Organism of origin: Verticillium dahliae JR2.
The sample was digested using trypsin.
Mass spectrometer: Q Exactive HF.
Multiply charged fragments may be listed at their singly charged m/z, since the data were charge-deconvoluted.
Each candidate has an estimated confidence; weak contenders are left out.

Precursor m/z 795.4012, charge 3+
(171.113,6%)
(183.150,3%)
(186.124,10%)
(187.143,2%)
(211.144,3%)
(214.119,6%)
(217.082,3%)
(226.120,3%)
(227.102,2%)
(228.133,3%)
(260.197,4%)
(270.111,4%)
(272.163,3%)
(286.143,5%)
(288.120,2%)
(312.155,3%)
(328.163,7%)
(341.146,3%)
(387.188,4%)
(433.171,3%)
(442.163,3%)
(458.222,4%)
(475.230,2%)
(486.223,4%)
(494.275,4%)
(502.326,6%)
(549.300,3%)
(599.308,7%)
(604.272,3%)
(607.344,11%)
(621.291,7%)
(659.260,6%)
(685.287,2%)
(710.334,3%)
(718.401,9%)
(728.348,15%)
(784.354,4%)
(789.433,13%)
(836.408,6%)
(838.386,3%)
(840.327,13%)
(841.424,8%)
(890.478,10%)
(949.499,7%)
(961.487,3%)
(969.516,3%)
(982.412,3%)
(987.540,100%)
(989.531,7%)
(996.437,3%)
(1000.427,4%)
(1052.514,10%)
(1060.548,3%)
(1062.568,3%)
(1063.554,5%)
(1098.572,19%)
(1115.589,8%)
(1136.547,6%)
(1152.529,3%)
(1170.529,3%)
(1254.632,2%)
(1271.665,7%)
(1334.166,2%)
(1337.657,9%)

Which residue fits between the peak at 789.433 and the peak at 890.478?
Between the peaks lies a gap of 101.045, matching threonine (T), for which the residue mass is 101.048.

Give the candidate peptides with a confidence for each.
VADTAYYDTLGVQPTASELEIK
Estimated confidence: high, 99%

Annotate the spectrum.
171.113 → b2
217.082 → int(DT)
226.120 → int(QP)
228.133 → int(VQ)
260.197 → y2
270.111 → int(ADT-H2O)
272.163 → int(TLG)
286.143 → b3
288.120 → int(ADT)
387.188 → b4
442.163 → int(YYD)
458.222 → b5
486.223 → int(PTASE)
494.275 → y9^2+
502.326 → y4
549.300 → y10-H2O^2+
599.308 → int(PTASEL)
621.291 → b6
718.401 → y6
784.354 → b7
789.433 → y7
890.478 → y8
969.516 → y9-H2O
982.412 → b9-H2O
987.540 → y9
1000.427 → b9
1098.572 → y10-NH3
1115.589 → y10
1152.529 → b11-H2O
1170.529 → b11
1271.665 → y12

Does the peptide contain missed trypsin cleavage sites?
It has none.

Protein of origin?
J domain-containing protein (VDGE_06009, A0A444RZL8), residues 2 to 23 (shared; other genes: 1).

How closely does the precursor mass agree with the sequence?
The theoretical m/z is 795.4004, which gives an error of +1.0 ppm.